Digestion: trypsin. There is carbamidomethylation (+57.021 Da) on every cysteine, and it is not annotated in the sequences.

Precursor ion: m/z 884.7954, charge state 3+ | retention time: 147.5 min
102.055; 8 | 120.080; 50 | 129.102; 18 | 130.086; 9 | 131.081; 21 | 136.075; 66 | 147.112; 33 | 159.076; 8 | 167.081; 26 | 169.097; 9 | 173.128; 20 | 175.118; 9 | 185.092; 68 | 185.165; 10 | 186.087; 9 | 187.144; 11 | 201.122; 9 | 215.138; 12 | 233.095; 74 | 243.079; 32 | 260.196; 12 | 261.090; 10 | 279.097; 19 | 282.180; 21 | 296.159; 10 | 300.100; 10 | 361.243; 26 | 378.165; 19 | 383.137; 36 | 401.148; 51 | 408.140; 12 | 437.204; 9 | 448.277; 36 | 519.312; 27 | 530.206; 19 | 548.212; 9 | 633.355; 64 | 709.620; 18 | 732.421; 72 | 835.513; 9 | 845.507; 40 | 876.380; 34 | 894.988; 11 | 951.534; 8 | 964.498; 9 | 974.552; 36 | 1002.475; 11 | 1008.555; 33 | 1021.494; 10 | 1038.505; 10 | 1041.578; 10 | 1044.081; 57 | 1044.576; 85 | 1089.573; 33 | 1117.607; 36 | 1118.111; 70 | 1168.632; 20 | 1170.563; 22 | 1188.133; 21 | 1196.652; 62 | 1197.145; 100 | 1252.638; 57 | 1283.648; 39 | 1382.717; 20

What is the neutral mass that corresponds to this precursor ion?
The calculation (m/z − 1.00728) × 3 returns 2651.364 Da.

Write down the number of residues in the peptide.
Number of residues: 24.

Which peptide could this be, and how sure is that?
EMGTFANLRPAIVYDELVNASTLK (99%)

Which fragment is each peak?
102.055 is a1; 120.080 is Imm-F; 129.102 is y1-H2O; 130.086 is y1-NH3; 131.081 is int GT-CO; 136.075 is Imm-Y; 147.112 is y1; 159.076 is int GT; 169.097 is int PA; 186.087 is int AN; 187.144 is int TL-CO; 215.138 is int TL; 233.095 is a2; 243.079 is b2-H2O; 260.196 is y2; 261.090 is b2; 279.097 is int YD; 282.180 is int PAI; 300.100 is b3-H2O; 361.243 is y3; 378.165 is int VYD; 401.148 is b4-H2O; 408.140 is int YDE; 448.277 is y4; 519.312 is y5; 548.212 is b5-H2O; 633.355 is y6; 732.421 is y7; 845.507 is y8; 894.988 is y16^2; 951.534 is y17^2; 974.552 is y9; 1002.475 is b9-H2O; 1008.555 is y18^2; 1044.081 is y19^2; 1044.576 is y19^2 13C; 1089.573 is y10; 1117.607 is y20^2; 1118.111 is y20^2 13C; 1170.563 is b11-H2O; 1188.133 is y22-NH3^2; 1196.652 is y22^2; 1197.145 is y22^2 13C; 1252.638 is y11; 1283.648 is b12-H2O; 1382.717 is b13-H2O

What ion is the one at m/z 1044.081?
m/z 1044.081 is assigned as y19^2, that is, the last 19 residues (ANLRPAIVYDELVNASTLK), charge 2+.

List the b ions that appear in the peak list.
b2.